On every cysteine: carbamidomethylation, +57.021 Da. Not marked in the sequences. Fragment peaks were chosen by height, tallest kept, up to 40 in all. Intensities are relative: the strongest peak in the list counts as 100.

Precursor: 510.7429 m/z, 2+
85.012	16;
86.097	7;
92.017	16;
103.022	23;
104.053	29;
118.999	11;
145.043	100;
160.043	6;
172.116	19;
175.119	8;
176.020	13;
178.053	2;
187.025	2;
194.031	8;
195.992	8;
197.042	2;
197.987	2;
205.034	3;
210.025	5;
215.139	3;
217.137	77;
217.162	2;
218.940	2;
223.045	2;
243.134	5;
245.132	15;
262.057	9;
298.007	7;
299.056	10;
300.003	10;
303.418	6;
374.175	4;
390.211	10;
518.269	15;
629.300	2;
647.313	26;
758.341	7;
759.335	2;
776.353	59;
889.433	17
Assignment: MLEEQSQR
Match confidence: confident
Also possible: none close
Theoretical neutral mass: 1019.4706 Da
Share of listed intensity explained: 50%
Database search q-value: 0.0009
Protein match: Exosome complex component 10 homolog (Dvir\GJ23053, B4M173)
Interpreted peaks:
217.137 → a2
776.353 → y6
104.053 → immonium M
647.313 → y5
889.433 → y7
518.269 → y4
245.132 → b2
390.211 → y3
175.119 → y1
86.097 → immonium L/I
758.341 → y6-18
243.134 → internal LE
374.175 → b3
215.139 → internal LE-28
759.335 → y6-17
629.300 → y5-18

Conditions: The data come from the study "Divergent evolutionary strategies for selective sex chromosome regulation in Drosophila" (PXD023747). The material is from Drosophila virilis. Experimental condition: treatment: FLAG-only control pull-down; extract: anti-FLAG affinity purification, on-bead tryptic digest. The protease here was trypsin. Run on Q Exactive HF, fragmented with HCD.